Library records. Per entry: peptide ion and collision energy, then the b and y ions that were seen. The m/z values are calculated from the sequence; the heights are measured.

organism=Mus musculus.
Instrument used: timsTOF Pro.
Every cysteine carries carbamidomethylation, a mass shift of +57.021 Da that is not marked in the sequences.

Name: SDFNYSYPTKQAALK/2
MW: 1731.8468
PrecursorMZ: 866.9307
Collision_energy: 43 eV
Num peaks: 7
331.2340 97 y3
464.1776 64 b4
627.2409 98 b5
658.4246 100 y6
714.2729 95 b6
856.5251 75 y8
1019.5884 17 y9

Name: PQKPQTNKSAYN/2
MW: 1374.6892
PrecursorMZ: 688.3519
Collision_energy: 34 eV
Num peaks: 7
354.2136 77 b3
582.2882 92 y5
680.3726 38 b6
696.3311 92 y6
797.3788 100 y7
922.5105 77 b8
1022.4902 42 y9

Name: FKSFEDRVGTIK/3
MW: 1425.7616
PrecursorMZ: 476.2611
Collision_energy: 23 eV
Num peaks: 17
337.2214 24 y6++
363.2027 20 b3
394.7349 18 y7++
418.2660 16 y4
459.2562 22 y8++
517.3344 26 y5
532.7904 29 y9++
533.7695 32 b9++
576.3064 100 y10++
584.2933 12 b10++
639.3137 22 b5
640.3539 35 y11++
640.8353 20 b11++
673.4355 20 y6
754.3406 26 b6
917.5051 11 y8
1064.5735 3 y9

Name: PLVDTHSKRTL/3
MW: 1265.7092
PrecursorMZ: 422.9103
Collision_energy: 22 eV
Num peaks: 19
302.6925 10 y5++
332.1767 14 b6++
371.2219 29 y6++
389.2507 13 y3
421.7458 34 y7++
425.2395 22 b4
439.7402 10 b8++
479.2592 21 y8++
517.3456 6 y4
517.7907 11 b9++
526.2872 8 b5
528.7935 100 y9++
568.3146 12 b10++
585.3355 91 y10++
604.3777 39 y5
741.4366 13 y6
842.4843 9 y7
957.5112 10 y8
1056.5796 8 y9

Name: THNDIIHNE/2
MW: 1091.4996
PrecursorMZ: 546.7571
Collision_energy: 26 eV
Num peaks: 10
353.1568 88 b3
399.1623 56 y3
468.1837 100 b4
512.2463 10 y4
581.2678 62 b5
625.3304 26 y5
694.3519 42 b6
740.3574 42 y6
831.4108 59 b7
854.4003 82 y7

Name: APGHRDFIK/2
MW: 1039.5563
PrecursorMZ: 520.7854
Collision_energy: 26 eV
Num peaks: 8
407.2653 74 y3
522.2922 99 y4
634.3056 72 b6
781.3740 100 b7
815.4523 51 y6
872.4737 29 y7
894.4581 83 b8
969.5265 16 y8

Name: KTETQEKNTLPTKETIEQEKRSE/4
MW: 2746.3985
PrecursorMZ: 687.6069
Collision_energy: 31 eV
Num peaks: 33
359.1925 30 b3
388.6985 26 y6++
391.1936 13 y3
423.2218 16 b7++
453.2198 56 y7++
480.2433 32 b8++
519.2885 22 y4
530.7671 18 b9++
560.2856 27 y9++
587.3091 35 b10++
588.2988 22 b5
624.8069 18 y10++
635.8355 9 b11++
648.3311 17 y5
686.3594 11 b12++
688.8544 31 y11++
717.3414 21 b6
739.3783 9 y12++
750.4069 15 b13++
776.3897 37 y6
787.9047 100 y13++
814.9282 19 b14++
844.4467 26 y14++
845.4363 29 b7
865.4520 14 b15++
894.9705 20 y15++
905.4323 21 y7
951.9920 20 y16++
959.4792 15 b8
986.5153 13 b17++
1016.0395 13 y17++
1018.5164 14 y8
1080.5608 13 y18++

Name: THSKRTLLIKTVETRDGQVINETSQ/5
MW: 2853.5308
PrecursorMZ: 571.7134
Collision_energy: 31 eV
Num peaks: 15
326.1459 38 b3
469.2825 50 b8++
525.8246 86 b9++
589.8721 100 b10++
640.3959 62 b11++
691.3257 51 y6
738.8499 77 y13++
754.4514 30 b13++
788.3841 62 y14++
824.4737 59 b7
937.5578 62 b8
969.0500 44 b17++
1033.0792 63 b18++
1072.5815 40 y19++
1082.6135 23 b19++

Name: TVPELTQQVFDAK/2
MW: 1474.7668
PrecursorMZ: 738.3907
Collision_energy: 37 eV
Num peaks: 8
427.2187 52 b4
480.2453 100 y4
579.3137 50 y5
707.3723 80 y6
835.4308 52 y7
936.4785 40 y8
996.5360 24 b9
1049.5626 53 y9

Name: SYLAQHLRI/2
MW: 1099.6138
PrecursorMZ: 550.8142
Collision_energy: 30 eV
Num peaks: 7
364.1867 43 b3
401.2871 17 y3
435.2238 34 b4
538.3460 75 y4
666.4045 87 y5
737.4417 100 y6
850.5258 23 y7

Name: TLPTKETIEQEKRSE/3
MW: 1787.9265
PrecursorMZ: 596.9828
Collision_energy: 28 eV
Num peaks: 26
312.1918 2 b3
324.6692 2 y5++
335.6921 3 b6++
386.2160 4 b7++
388.6985 3 y6++
391.1936 2 y3
442.7580 4 b8++
453.2198 3 y7++
507.2793 3 b9++
509.7618 4 y8++
519.2885 5 y4
541.3344 2 b5
560.2856 5 y9++
624.8069 7 y10++
648.3311 7 y5
670.3770 5 b6
688.8544 10 y11++
739.3783 16 y12++
771.4247 2 b7
776.3897 4 y6
787.9047 100 y13++
844.4467 2 y14++
884.5088 1 b8
905.4323 5 y7
1013.5513 2 b9
1018.5164 2 y8

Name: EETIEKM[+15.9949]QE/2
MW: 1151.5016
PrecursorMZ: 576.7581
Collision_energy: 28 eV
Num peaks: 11
360.1401 23 b3
423.1544 45 y3
473.2242 20 b4
551.2494 28 y4
602.2668 22 b5
680.2920 100 y5
730.3618 10 b6
793.3760 43 y6
877.3972 12 b7
894.4237 47 y7
1005.4557 13 b8

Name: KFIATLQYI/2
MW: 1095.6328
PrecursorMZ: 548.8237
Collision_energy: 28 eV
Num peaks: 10
295.1652 49 y2
389.2547 36 b3
423.2238 56 y3
460.2918 25 b4
536.3079 16 y4
561.3395 62 b5
674.4236 96 b6
708.3926 15 y6
802.4822 100 b7
965.5455 77 b8

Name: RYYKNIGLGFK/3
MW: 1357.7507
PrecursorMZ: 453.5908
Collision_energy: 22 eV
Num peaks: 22
317.6998 37 y6++
320.1717 29 b2
351.2027 26 y3
363.1901 38 b5++
374.7213 27 y7++
419.7321 31 b6++
438.7687 19 y8++
448.2429 46 b7++
464.2867 43 y4
483.2350 100 b3
520.3004 43 y9++
521.3082 67 y5
533.2957 40 b9++
601.8320 20 y10++
606.8298 37 b10++
611.3300 58 b4
634.3923 43 y6
725.3729 13 b5
748.4352 37 y7
876.5302 26 y8
895.4785 15 b7
1065.5840 4 b9